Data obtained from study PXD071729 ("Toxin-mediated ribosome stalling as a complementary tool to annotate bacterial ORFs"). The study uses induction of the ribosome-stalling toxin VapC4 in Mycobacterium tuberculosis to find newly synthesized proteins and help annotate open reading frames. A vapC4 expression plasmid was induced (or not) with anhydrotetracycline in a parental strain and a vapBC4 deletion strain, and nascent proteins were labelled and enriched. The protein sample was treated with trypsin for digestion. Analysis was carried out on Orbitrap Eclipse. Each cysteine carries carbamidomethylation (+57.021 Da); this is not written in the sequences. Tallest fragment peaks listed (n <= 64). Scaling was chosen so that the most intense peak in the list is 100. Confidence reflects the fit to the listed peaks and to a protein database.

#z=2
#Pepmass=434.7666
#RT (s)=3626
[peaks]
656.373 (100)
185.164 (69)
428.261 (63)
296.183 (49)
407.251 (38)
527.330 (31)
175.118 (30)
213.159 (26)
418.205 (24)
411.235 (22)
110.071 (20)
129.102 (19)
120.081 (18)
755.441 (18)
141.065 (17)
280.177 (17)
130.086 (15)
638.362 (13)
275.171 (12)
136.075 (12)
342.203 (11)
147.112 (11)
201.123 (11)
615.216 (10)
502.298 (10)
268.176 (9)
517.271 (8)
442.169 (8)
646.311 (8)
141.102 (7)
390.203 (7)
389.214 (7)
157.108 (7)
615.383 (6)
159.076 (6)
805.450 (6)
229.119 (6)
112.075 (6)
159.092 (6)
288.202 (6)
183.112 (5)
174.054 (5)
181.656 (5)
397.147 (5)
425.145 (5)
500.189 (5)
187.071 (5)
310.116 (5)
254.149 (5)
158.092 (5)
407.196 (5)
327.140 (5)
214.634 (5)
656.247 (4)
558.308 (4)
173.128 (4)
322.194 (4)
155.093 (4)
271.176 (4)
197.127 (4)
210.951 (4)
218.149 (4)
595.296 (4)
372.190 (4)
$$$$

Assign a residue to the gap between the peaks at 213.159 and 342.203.
A gap of 129.044 fits glutamate (E), residue mass 129.043.

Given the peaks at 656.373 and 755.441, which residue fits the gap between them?
Taking the difference yields 99.068, in agreement with valine (V), residue mass 99.068.

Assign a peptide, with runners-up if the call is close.
LVEVPGVR, 0.99

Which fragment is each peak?
y1-H2O 157.108, y1-NH3 158.092, y1 175.118, a2 185.164, int VP 197.127, int VE-CO 201.123, b2 213.159, y4^2+ 214.634, int VE 229.119, int VPG 254.149, b3 342.203, y4-NH3 411.235, y4 428.261, y5 527.330, y6-H2O 638.362, y6 656.373, y7 755.441